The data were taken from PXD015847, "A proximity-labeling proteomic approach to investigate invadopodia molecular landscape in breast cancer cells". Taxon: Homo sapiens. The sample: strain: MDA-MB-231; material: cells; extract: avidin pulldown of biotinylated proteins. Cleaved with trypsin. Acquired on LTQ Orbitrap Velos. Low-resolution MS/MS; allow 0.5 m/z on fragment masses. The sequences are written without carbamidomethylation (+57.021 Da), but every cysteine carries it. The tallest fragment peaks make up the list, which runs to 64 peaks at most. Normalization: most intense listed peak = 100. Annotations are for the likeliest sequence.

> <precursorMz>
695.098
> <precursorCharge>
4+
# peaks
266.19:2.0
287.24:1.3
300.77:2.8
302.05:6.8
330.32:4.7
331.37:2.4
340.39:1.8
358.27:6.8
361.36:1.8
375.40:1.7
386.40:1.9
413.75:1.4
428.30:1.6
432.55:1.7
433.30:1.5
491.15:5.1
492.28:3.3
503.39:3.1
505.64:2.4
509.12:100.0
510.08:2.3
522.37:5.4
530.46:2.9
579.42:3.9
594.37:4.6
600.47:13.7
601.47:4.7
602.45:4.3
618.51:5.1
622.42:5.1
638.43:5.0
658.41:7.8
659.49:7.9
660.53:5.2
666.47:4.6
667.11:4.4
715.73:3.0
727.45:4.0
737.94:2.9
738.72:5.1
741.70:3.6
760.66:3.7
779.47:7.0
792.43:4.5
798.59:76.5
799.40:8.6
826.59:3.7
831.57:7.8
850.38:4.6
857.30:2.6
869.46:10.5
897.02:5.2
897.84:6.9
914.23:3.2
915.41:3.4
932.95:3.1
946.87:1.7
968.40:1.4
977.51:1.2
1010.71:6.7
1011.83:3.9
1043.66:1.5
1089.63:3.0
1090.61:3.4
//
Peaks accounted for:
* 503.39 = y5
* 600.47 = y6 +P
* 826.59 = y8 +PE
* 1010.71 = y10 +PS
* 869.46 = y26+++
* 287.24 = b4
* 1089.63 = b22++
* 509.12 = b16-H2O+++
* 601.47 = y6 iso1
* 1011.83 = y10 iso1
Proposed peptide: N(deam)GGGVGGGELDKKDQEPKPSPEPAAVSR - 90%
Mods: deamidation on N1
Molecular formula: C116H189N35O44
Matched intensity: 35%
Taxon: Homo sapiens
Precursor neutral mass: 2776.363 Da
Order not shown by the fragments: N1-G2, V5-K18, P19-S20, P21-E22, A24-R28